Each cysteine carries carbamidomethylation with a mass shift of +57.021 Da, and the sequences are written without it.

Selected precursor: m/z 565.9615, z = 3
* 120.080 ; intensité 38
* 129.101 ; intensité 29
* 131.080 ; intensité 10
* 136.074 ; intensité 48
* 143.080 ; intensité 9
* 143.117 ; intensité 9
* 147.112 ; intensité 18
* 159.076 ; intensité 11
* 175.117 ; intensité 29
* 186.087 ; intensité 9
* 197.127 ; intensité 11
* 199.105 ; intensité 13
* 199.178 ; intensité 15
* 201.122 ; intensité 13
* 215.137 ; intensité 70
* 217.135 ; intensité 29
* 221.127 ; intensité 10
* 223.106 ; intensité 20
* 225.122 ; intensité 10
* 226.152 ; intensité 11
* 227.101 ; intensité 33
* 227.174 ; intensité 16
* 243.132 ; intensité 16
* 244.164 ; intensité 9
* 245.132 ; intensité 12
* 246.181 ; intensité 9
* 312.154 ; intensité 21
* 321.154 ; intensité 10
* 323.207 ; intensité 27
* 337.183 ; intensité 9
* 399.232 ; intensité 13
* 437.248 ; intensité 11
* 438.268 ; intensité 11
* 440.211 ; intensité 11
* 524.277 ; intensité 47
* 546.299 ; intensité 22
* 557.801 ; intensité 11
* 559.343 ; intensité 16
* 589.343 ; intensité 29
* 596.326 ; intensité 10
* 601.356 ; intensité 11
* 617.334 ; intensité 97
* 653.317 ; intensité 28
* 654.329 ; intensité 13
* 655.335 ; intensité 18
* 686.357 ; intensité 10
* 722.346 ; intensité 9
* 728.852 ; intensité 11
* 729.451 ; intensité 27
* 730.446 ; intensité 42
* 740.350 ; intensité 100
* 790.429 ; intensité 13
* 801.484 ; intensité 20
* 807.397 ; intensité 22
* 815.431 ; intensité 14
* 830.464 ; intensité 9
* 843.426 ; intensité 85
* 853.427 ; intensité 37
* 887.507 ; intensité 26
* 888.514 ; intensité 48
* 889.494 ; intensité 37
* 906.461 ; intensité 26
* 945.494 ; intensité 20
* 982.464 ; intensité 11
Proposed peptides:
- RIEFAPEISESVYR	99%
Modified residues: none
Molecular formula: C76H118N20O24
Intensity explained: 42%
Cleavages seen: 10 of 13
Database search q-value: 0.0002
Residues whose order the peaks leave open: R1-E3, V12-Y13
Marked peaks:
m/z 740.350: y6
m/z 617.334: b5
m/z 843.426: b7
m/z 136.074: imm. Y
m/z 524.277: y4
m/z 120.080: imm. F
m/z 853.427: y7
m/z 589.343: a5
m/z 175.117: y1
m/z 653.317: y5
m/z 546.299: b4
m/z 815.431: a7
m/z 399.232: b3
m/z 982.464: y8
m/z 437.248: y3
m/z 321.154: y2-NH3
m/z 722.346: y6-H2O

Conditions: Digestion: trypsin. Fragmentation was carried out by HCD, with Orbitrap Exploris 480 as the instrument.